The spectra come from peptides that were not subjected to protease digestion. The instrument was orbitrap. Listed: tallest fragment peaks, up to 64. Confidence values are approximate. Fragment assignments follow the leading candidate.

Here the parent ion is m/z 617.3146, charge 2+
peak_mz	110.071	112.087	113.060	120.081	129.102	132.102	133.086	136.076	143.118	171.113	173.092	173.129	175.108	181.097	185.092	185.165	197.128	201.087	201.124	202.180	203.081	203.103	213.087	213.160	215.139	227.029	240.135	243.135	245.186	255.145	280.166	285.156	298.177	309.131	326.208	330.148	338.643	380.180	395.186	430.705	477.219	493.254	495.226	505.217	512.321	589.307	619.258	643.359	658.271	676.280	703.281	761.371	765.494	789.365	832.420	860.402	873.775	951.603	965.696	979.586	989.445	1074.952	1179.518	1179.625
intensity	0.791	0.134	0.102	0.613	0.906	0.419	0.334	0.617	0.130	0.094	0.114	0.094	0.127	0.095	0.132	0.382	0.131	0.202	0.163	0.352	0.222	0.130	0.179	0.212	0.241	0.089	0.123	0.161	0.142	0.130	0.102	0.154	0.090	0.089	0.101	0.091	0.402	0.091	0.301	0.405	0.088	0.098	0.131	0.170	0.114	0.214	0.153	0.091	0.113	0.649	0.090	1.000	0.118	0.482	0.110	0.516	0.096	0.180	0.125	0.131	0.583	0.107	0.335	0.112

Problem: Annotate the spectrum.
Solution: 132.10 is y1, 245.19 is y2, 505.22 is b4, 619.26 is b5, 676.28 is b6, 338.64 is b6(2+), 789.37 is b7, 395.19 is b7(2+), 860.40 is b8, 430.71 is b8(2+), 989.45 is b9, 495.23 is b9(2+), 213.09 is b2-18, 658.27 is b6-18, 203.10 is a2, 477.22 is a4, 761.37 is a7, 285.16 is internal-NGI, 309.13 is internal-HNG, 110.07 is H immonium

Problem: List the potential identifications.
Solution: TEHHNGIAELL
Probability: 99%

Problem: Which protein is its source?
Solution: Serine/threonine-protein phosphatase 2A 56 kDa regulatory subunit delta isoform (PPP2R5D, Q14738), residues 291 to 301; it is shared, with other genes numbering 1.

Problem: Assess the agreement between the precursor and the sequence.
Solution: Expected m/z 617.3148; deviation -0.2 ppm.